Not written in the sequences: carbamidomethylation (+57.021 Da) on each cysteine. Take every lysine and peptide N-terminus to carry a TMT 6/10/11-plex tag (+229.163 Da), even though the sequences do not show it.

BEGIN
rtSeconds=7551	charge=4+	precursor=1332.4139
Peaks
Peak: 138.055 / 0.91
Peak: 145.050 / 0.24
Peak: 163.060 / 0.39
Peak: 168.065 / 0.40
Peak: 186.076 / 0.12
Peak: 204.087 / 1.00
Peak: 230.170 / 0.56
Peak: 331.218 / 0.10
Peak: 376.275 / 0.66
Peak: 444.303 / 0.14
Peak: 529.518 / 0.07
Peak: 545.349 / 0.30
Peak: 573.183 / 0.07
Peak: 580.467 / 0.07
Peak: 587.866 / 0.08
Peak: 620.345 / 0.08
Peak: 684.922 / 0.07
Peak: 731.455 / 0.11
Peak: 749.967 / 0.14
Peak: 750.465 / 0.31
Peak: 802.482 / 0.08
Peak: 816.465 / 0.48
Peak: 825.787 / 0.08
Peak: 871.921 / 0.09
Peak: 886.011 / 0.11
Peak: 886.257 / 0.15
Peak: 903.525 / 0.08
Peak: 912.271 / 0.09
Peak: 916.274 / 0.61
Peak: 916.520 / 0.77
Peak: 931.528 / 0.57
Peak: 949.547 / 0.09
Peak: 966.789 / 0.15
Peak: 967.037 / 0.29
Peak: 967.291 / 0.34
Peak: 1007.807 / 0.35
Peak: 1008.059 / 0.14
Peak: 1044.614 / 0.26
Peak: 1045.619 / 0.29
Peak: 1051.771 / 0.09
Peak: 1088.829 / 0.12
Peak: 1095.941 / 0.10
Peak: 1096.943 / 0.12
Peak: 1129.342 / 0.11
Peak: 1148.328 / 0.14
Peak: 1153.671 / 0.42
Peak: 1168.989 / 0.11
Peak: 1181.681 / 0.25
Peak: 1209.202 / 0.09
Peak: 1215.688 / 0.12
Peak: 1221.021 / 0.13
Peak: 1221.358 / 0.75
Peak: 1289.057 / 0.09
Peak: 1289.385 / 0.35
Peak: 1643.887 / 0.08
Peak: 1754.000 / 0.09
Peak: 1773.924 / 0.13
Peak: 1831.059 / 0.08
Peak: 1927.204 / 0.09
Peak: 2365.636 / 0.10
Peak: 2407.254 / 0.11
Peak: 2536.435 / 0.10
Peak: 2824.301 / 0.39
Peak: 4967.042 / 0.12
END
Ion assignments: 376.275 = y1 +K, 620.345 = y3 +ED, 816.465 = y5 +PV, 331.218 = b1 +T, 444.303 = b2 +I, 545.349 = b3 +T, 731.455 = b5 +VS, 802.482 = b6 +A, 931.528 = b7 +E, 1044.614 = b8 +L, 749.967 = b10^2 +PK, 138.055 = HexNAc fragment, 168.065 = HexNAc-2H2O, 186.076 = HexNAc-H2O, 204.087 = HexNAc, 966.789 = Y2^4, 1221.021 = Y1^3, 230.170 = tag ion, 967.037 = Y2^4+i, 967.291 = Y2^4+2i, 1045.619 = b8+i
Candidate: TITVSAELPKPSISSNNSKPVEDK, glycosylated (about 1867 Da of glycan, composition uncertain), taking the precursor as the M+2 isotope peak
Confidence in the match: probable, 90%
Observed mass: 5325.626 Da

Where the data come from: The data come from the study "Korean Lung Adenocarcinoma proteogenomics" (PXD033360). The sample analysed here came from Homo sapiens. Experimental condition: material: lung tissue; clinical group: never-smoker lung adenocarcinoma without EGFR or ALK alteration; extract: tryptic peptides, high-pH reversed-phase fraction, global proteome; fraction: 5. Digest: trypsin. How were the spectra acquired? On Q Exactive, using HCD.